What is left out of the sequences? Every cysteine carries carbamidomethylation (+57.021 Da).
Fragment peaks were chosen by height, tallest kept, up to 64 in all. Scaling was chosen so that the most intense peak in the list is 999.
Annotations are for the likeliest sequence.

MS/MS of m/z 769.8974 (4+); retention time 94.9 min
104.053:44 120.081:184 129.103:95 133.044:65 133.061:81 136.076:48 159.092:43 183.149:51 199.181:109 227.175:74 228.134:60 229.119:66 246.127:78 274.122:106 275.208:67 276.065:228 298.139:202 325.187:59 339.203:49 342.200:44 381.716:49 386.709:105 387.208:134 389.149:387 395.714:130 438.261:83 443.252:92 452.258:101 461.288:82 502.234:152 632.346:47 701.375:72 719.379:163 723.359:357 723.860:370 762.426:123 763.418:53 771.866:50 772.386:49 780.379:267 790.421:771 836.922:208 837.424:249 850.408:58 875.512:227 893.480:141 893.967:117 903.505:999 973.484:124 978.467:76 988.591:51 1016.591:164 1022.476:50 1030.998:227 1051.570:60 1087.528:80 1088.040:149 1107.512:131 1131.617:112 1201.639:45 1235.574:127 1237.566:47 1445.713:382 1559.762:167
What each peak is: 104.053: immonium M; 120.081: immonium F; 129.103: y1-H2O; 133.044: immonium C(cam); 159.092: immonium W; 199.181: int(LI-CO); 227.175: int(LI); 228.134: int(IN); 229.119: int(ID); 246.127: int(CL-CO); 274.122: int(CL); 275.208: y2; 276.065: int(DC); 325.187: int(INP); 339.203: int(PLQ); 342.200: int(LID); 386.709: b7-H2O(2+); 387.208: int(CLI); 389.149: int(IDC); 395.714: b7(2+); 443.252: b8-H2O(2+); 452.258: b8(2+); 461.288: y3; 502.234: int(LIDC); 632.346: b5; 701.375: b6-H2O; 719.379: b6; 723.359: y11(2+); 723.860: y11(2+) 13C; 762.426: a7; 771.866: y12-NH3(2+); 780.379: y12(2+); 790.421: b7; 836.922: y13(2+); 837.424: y13(2+) 13C; 850.408: y6; 875.512: a8; 903.505: b8; 973.484: y15(2+); 978.467: y7; 988.591: a9; 1016.591: b9; 1022.476: y16-NH3(2+); 1030.998: y16(2+); 1087.528: y17(2+); 1107.512: y8; 1131.617: b10; 1235.574: y9; 1445.713: y11; 1559.762: y12
Interpretation: LRQFSSALIDCLINPLQEQMEEWKK (prob. 99%)
Mods: only the fixed ones; Chemical formula: C136H218N36O41S2; Precursor mass error: +2.7 ppm; Species: Homo sapiens

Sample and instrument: Organism: Homo sapiens. Sample details: extract: whole proteome; method: triplex SILAC (light/medium/heavy), basic reversed-phase fractionation, Q Exactive; silac mix: light DMSO, medium lenalidomide 1 uM, heavy lenalidomide 10 uM; fraction: 10. Protein cleavage by trypsin. The spectra were recorded with HCD fragmentation.